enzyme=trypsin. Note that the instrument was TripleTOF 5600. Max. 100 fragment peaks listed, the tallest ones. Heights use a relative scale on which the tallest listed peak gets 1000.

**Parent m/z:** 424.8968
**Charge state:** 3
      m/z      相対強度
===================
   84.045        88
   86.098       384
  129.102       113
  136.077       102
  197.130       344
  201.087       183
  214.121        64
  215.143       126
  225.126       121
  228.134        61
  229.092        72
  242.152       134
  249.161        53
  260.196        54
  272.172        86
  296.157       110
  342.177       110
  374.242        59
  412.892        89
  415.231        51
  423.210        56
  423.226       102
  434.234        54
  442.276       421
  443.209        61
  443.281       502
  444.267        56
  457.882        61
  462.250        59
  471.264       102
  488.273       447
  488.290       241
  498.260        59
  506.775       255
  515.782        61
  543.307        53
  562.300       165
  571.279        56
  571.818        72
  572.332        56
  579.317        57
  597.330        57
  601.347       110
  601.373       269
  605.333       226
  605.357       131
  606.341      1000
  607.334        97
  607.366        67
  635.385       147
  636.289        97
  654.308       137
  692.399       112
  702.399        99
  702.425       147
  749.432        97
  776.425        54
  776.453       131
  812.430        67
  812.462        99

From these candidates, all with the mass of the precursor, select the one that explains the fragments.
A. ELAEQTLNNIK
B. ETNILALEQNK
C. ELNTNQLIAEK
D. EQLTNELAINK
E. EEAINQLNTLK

Answer: A

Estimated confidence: 0.99
Explained peaks:
mz,ion
84.045,imm E-H2O
86.098,imm L/I
215.143,a2
225.126,b2-H2O
260.196,y2
296.157,b3-H2O
374.242,y3
443.209,b4
471.264,y4-NH3
488.290,y4
506.775,y9-H2O++
515.782,y9++
571.279,b5
572.332,y10++
601.373,y5
654.308,b6-H2O
702.425,y6
812.462,y7-H2O